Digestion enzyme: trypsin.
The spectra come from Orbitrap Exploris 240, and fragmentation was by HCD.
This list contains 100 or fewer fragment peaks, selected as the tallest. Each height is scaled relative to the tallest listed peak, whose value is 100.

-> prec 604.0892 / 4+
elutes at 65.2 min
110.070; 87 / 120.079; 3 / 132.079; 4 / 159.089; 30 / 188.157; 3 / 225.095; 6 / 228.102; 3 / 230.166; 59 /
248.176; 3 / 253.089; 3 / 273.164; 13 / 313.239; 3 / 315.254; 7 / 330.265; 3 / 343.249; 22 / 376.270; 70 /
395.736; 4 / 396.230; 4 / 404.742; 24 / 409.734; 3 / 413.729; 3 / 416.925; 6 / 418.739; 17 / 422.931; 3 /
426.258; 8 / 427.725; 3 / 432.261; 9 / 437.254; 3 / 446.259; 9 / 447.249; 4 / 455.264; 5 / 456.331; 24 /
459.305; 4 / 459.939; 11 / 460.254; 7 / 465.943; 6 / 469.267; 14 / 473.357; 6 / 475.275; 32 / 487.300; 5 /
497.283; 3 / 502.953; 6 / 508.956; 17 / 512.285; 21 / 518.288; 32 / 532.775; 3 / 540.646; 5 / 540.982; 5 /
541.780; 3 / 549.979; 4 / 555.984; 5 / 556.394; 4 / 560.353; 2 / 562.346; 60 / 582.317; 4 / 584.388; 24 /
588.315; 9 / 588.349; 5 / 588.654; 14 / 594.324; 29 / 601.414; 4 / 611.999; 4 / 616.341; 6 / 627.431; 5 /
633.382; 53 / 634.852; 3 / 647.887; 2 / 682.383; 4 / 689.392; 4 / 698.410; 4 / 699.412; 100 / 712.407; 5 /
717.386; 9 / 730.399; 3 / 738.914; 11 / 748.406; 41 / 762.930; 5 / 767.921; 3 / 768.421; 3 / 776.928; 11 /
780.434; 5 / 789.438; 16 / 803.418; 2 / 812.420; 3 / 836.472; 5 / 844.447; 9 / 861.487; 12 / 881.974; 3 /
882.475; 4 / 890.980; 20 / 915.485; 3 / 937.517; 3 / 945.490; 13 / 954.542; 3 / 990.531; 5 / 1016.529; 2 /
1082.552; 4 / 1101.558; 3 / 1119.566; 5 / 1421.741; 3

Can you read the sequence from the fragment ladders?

For the precursor at m/z 604.0892 in charge state 4+, the neutral mass is 2412.328 Da.

Start at 19.018 (water plus a proton) and follow the y series from the C-terminus:
y1 376.270: +357.252 = K(+229.16)
y2 562.346: +186.076 = W
y3 633.382: +71.036 = A
y4 748.406: +115.024 = D
y5 861.487: +113.081 = L/I
y6 990.531: +129.044 = E
y7 1119.566: +129.035 = E
MH+ minus the last y ion: 1293.77 = an unassigned stretch

b series, read from the N-terminus, beginning at a proton (1.007):
b1 343.249: +342.242 = L/I with the terminal +229.16
b2 456.331: +113.082 = L/I
b3 584.388: +128.057 = Q
b4 699.412: +115.024 = D
b5 836.472: +137.060 = H
b6 937.517: +101.045 = T

Between the cleavages of b 937.517 and y 1119.566, by the precursor mass: 357.26 = K(+229.16)

The peptide in the match is (tmt)-LLQDHTK(tmt)EELDAWK(tmt), at 2412.362 Da by calculation. The ladders do not distinguish L from I.

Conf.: 99%
Ions assigned:
| m/z | ion |
|---|---|
| 376.270 | y1 |
| 562.346 | y2 |
| 633.382 | y3 |
| 748.406 | y4 |
| 861.487 | y5 |
| 990.531 | y6 |
| 1119.566 | y7 |
| 738.914 | y8^2+ |
| 789.438 | y9^2+ |
| 915.485 | y11^2+ |
| 343.249 | b1 |
| 456.331 | b2 |
| 584.388 | b3 |
| 699.412 | b4 |
| 836.472 | b5 |
| 418.739 | b5^2+ |
| 937.517 | b6 |
| 647.887 | b7^2+ |
| 432.261 | b7^3+ |
| 712.407 | b8^2+ |
| 475.275 | b8^3+ |
| 776.928 | b9^2+ |
| 518.288 | b9^3+ |
| 555.984 | b10^3+ |
| 890.980 | b11^2+ |
| 594.324 | b11^3+ |
| 273.164 | y2-17^2+ |
| 730.399 | y4-18 |
| 1101.558 | y7-18 |
| 780.434 | y9-18^2+ |
| 682.383 | b4-17 |
| 409.734 | b5-18^2+ |
| 460.254 | b6-18^2+ |
| 767.921 | b9-18^2+ |
| 768.421 | b9-17^2+ |
| 881.974 | b11-18^2+ |
| 882.475 | b11-17^2+ |
| 315.254 | a1 |
| 556.394 | a3 |
| 225.095 | internal DH-28 |
| 253.089 | internal DH |
| 459.305 | internal TK(tmt) |
| 487.300 | internal K(tmt)E |
| 588.349 | internal TK(tmt)E |
| 616.341 | internal K(tmt)EE |
| 717.386 | internal TK(tmt)EE |
| 110.070 | immonium H |
| 159.089 | immonium W |
| 230.166 | intact tag |